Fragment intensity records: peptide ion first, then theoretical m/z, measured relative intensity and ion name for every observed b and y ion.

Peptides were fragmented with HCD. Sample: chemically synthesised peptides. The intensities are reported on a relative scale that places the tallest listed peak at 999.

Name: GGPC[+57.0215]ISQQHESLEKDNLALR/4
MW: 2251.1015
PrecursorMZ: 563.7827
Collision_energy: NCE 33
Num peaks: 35
115.050 155 b(2)
175.119 274 y(1)
212.103 129 b(3)
236.666 10 y(4)^2
288.203 187 y(2)
293.687 9 y(5)^2
351.201 11 y(6)^2
359.240 712 y(3)
372.134 154 b(4)
415.248 204 y(7)^2
472.324 294 y(4)
475.588 171 y(12)^3
479.769 65 y(8)^2
485.218 70 b(5)
556.255 37 b(15)^3
560.960 50 y(14)^3
579.828 329 y(10)^2
586.367 409 y(5)
589.971 999 y(15)^3
627.666 530 y(16)^3
644.349 285 y(11)^2
681.009 477 y(17)^3
701.394 469 y(6)
712.878 347 y(12)^2
713.360 424 y(18)^3
776.908 108 y(13)^2
829.489 137 y(7)
840.937 57 y(14)^2
884.453 498 y(15)^2
940.995 81 y(16)^2
958.532 79 y(8)
1021.010 31 y(17)^2
1071.616 24 y(9)
1158.648 69 y(10)
1287.690 44 y(11)

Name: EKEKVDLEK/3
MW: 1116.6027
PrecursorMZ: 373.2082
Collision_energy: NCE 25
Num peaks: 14
147.113 560 y(1)
258.145 319 b(2)
276.155 274 y(2)
302.171 74 y(5)^2
366.219 183 y(6)^2
387.187 57 b(3)
389.239 437 y(3)
421.735 645 b(7)^2
430.740 278 y(7)^2
486.256 531 b(8)^2
494.787 196 y(8)^2
504.266 999 y(4)
515.282 170 b(4)
603.335 293 y(5)

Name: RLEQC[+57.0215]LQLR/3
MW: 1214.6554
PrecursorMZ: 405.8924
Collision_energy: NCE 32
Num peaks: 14
175.119 453 y(1)
200.121 17 b(3)^2
264.150 67 b(4)^2
270.192 286 b(2)
288.203 279 y(2)
344.166 39 b(5)^2
399.235 679 b(3)
416.262 999 y(3)
527.294 452 b(4)
529.346 402 y(4)
687.324 180 b(5)
689.376 146 y(5)
800.408 39 b(6)
817.435 14 y(6)

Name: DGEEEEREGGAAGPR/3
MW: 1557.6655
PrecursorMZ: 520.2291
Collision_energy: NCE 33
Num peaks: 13
173.056 167 b(2)
175.119 88 y(1)
302.098 103 b(3)
329.193 77 y(3)
400.230 122 y(4)
435.731 164 y(9)^2
500.252 392 y(10)^2
528.289 40 y(6)
564.773 585 y(11)^2
585.310 62 y(7)
629.295 999 y(12)^2
693.816 258 y(13)^2
722.327 78 y(14)^2

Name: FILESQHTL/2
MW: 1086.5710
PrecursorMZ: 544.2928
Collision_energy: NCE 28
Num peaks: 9
132.102 15 y(1)
261.160 449 b(2)
370.208 120 y(3)
374.244 49 b(3)
414.217 48 y(7)^2
585.299 202 y(5)
714.342 294 y(6)
827.426 999 y(7)
940.510 53 y(8)

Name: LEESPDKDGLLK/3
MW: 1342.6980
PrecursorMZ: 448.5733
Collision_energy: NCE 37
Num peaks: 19
147.113 999 y(1)
243.134 309 b(2)
260.197 457 y(2)
337.216 12 y(6)^2
372.177 28 b(3)
373.281 48 y(3)
394.729 27 y(7)^2
430.302 462 y(4)
443.256 730 y(8)^2
459.209 11 b(4)
486.772 309 y(9)^2
545.329 390 y(5)
551.293 11 y(10)^2
615.814 29 y(11)^2
673.424 422 y(6)
788.451 440 y(7)
885.504 516 y(8)
971.432 42 b(9)
972.536 143 y(9)

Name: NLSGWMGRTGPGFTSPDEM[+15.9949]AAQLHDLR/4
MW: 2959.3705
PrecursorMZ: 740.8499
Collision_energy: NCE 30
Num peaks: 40
175.119 237 y(1)
228.134 999 b(2)
270.648 33 y(4)^2
288.203 947 y(2)
315.166 189 b(3)
327.190 20 y(5)^2
372.188 74 b(4)
391.219 33 y(6)^2
403.230 177 y(3)
426.738 102 y(7)^2
462.257 73 y(8)^2
471.226 42 y(12)^3
535.774 103 y(9)^2
540.289 450 y(4)
558.267 41 b(5)
600.296 165 y(10)^2
634.300 41 y(17)^3
653.373 242 y(5)
657.809 76 y(11)^2
689.308 77 b(6)
706.335 798 y(12)^2
749.851 264 y(13)^2
758.031 156 y(21)^3
781.432 363 y(6)
800.375 139 y(14)^2
801.711 184 y(22)^3
852.469 349 y(7)
873.909 75 y(15)^2
882.744 244 y(24)^3
902.420 74 y(16)^2
902.430 74 b(8)
911.755 376 y(25)^3
923.506 322 y(8)
949.450 34 y(26)^3
979.457 44 y(18)^2
1060.499 110 b(10)
1070.541 92 y(9)
1136.542 81 y(21)^2
1323.613 175 y(24)^2
1411.663 170 y(12)

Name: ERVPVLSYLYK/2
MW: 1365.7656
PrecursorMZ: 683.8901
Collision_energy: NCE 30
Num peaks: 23
147.113 444 y(1)
286.151 87 b(2)
310.176 857 y(2)
347.716 10 b(6)^2
385.219 70 b(3)
391.232 75 b(7)^2
423.260 161 y(3)
472.764 87 b(8)^2
491.784 27 y(8)^2
529.306 85 b(9)^2
581.341 65 b(5)
586.324 82 y(4)
610.837 32 b(10)^2
619.369 426 y(10)^2
673.356 130 y(5)
694.425 176 b(6)
781.457 304 b(7)
786.440 64 y(6)
944.520 708 b(8)
982.561 158 y(8)
1057.604 999 b(9)
1081.629 102 y(9)
1220.667 448 b(10)

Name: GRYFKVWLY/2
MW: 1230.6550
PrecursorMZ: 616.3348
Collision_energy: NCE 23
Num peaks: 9
182.081 72 y(1)
295.165 171 y(2)
469.256 210 b(7)^2
481.245 95 y(3)
524.262 129 b(4)
525.798 999 b(8)^2
652.357 127 b(5)
751.425 342 b(6)
937.504 208 b(7)

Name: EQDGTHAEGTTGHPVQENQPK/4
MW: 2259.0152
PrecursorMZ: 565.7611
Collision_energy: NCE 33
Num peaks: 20
147.113 59 y(1)
244.166 449 y(2)
258.108 35 b(2)
470.248 633 y(8)^2
486.267 110 y(4)
507.915 148 y(14)^3
538.778 116 y(9)^2
567.289 129 y(10)^2
577.280 377 y(16)^3
610.962 166 y(17)^3
615.310 161 y(5)
617.812 215 y(11)^2
629.970 544 y(18)^3
668.312 999 y(19)^3
696.847 304 y(13)^2
743.368 312 y(6)
761.368 467 y(14)^2
796.887 330 y(15)^2
842.437 148 y(7)
939.489 715 y(8)

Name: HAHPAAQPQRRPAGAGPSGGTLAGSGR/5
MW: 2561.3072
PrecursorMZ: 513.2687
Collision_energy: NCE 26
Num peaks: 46
160.090 5 y(3)^2
173.585 17 b(3)^2
175.119 9 y(1)
188.601 7 y(4)^2
209.103 134 b(2)
222.111 3 b(4)^2
224.119 109 y(5)^2
232.140 25 y(2)
257.630 13 b(5)^2
280.661 153 y(6)^2
293.148 2 b(6)^2
319.172 93 y(3)
331.185 21 y(7)^2
346.162 77 b(3)
357.178 3 b(7)^2
359.696 4 y(8)^2
376.194 924 y(4)
417.559 2 b(11)^3
447.231 999 y(5)
490.259 171 y(17)^3
508.760 1 y(12)^2
516.275 2 b(15)^3
535.282 42 b(16)^3
547.784 24 b(10)^2
560.315 116 y(6)
567.633 2 b(17)^3
584.979 3 y(19)^3
596.644 43 b(18)^3
615.651 51 b(19)^3
617.330 4 y(20)^3
634.658 211 b(20)^3
660.016 5 y(21)^3
661.363 7 y(7)
668.340 558 b(21)^3
683.695 17 y(22)^3
706.035 122 b(22)^3
707.374 13 y(23)^3
718.384 3 y(8)
729.714 3 b(23)^3
739.725 10 y(24)^3
748.721 3 b(24)^3
775.406 4 y(9)
862.438 2 y(10)
876.964 2 y(19)^2
951.483 4 b(20)^2
1002.007 9 b(21)^2

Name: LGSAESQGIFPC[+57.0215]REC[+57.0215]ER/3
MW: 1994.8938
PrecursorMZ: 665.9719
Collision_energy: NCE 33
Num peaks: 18
171.113 284 b(2)
175.119 130 y(1)
258.145 146 b(3)
329.182 26 b(4)
458.225 25 b(5)
464.192 42 y(3)
503.713 145 y(7)^2
577.247 170 y(8)^2
593.235 16 y(4)
633.790 69 y(9)^2
662.300 496 y(10)^2
673.315 14 b(7)
726.330 237 y(11)^2
769.846 999 y(12)^2
834.367 599 y(13)^2
869.885 308 y(14)^2
913.401 428 y(15)^2
941.912 909 y(16)^2

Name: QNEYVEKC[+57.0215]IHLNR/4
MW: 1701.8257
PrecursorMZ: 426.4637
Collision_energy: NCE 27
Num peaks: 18
175.119 297 y(1)
270.156 170 y(4)^2
289.162 216 y(2)
314.176 125 y(7)^3
357.191 195 y(8)^3
390.213 717 y(9)^3
402.246 441 y(3)
406.713 402 y(6)^2
444.568 570 y(10)^3
470.761 660 y(7)^2
487.582 185 y(11)^3
525.596 205 y(12)^3
535.282 999 y(8)^2
539.305 396 y(4)
584.816 566 y(9)^2
652.389 214 y(5)
666.348 286 y(10)^2
812.420 222 y(6)